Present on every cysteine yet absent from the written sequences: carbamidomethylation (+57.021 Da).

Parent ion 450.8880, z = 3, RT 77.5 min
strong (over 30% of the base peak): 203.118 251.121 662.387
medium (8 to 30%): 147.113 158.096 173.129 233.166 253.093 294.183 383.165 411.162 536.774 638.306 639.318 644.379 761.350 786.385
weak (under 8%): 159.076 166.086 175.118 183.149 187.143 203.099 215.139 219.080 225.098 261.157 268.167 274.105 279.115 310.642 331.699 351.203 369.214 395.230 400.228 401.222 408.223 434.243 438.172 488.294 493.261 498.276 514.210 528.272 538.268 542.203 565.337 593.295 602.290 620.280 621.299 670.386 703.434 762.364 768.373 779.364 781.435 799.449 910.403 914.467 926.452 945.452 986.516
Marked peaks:
662.387,y6
251.121,a2
536.774,y10 2+
147.113,y1
411.162,internal SADH
294.183,y2
644.379,y6-H2O
565.337,y5
528.272,y10-NH3 2+
400.228,y7 2+
369.214,internal PLGT
799.449,y7
914.467,y8
493.261,y9 2+
395.230,y3
593.295,y11-H2O 2+
602.290,y11 2+
274.105,internal SAD
268.167,internal PLG
279.115,b2
434.243,y4-H2O
331.699,y6 2+
781.435,y7-H2O
Best candidate: FMSADHPLGTFK
Conf.: 0.99
Chemical formula: C62H91N15O17S
Theoretical neutral mass: 1349.6438 Da
Precursor mass error: -1.2 ppm
Backbone bonds with an ion: 10 of 11
Protein match: PtrB protein (ptrB, Q6MII2)
Measured neutral mass: 1349.642 Da

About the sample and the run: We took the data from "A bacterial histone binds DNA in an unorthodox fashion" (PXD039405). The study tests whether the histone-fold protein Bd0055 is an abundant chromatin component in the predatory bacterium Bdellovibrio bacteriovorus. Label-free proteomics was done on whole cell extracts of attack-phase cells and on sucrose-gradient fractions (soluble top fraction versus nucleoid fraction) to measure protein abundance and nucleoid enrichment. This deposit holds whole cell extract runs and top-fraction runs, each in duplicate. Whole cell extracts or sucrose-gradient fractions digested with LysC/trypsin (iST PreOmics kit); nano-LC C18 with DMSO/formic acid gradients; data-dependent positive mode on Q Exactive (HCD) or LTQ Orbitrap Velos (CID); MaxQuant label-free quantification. Sample conditions: organism: Bdellovibrio bacteriovorus; material: cells; extract: whole cell extract; method: Q Exactive, HCD, 120 min gradient. Protein digestion was performed with trypsin. The peptide ions were fragmented by HCD.